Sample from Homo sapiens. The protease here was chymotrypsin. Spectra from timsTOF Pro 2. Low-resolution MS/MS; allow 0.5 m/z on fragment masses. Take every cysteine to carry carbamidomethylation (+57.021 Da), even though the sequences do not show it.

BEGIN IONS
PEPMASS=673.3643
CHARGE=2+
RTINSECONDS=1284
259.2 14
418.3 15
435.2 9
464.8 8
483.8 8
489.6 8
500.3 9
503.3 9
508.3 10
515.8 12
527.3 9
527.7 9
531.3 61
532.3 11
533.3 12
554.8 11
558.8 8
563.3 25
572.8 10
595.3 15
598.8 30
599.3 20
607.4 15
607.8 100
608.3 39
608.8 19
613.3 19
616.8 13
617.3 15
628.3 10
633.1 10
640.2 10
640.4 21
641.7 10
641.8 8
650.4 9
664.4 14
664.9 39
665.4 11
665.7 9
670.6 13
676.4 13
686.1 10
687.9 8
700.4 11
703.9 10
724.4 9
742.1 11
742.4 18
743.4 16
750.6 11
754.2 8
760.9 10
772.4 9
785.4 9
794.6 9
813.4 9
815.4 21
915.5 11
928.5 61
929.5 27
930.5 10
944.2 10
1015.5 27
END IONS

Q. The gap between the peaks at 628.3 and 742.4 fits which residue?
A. Peak-to-peak difference 114.1; matches asparagine (N), residue mass 114.0.

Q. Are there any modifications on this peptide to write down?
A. The answer is no.

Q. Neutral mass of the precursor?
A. 1344.714 Da, where the mass equals 2 times (m/z − 1.00728).

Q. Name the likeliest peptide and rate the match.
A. NRLFPNADSKAL - very strong

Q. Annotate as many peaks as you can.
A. b11++ = 607.8, b8+ = 928.5, b4+ = 531.3, b8+ 13C = 929.5, b9+ = 1015.5, y8+ = 815.4, b6+ = 742.4, y4+ = 418.3, precursor-H2O++ = 664.4, y5+ = 533.3, b4+ 13C = 532.3, y7-H2O+ = 700.4, b5+ = 628.3, b7+ = 813.4, a4+ = 503.3, b6-H2O+ = 724.4

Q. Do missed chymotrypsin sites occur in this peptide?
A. Missed cleavages: 1; C-terminal to L3.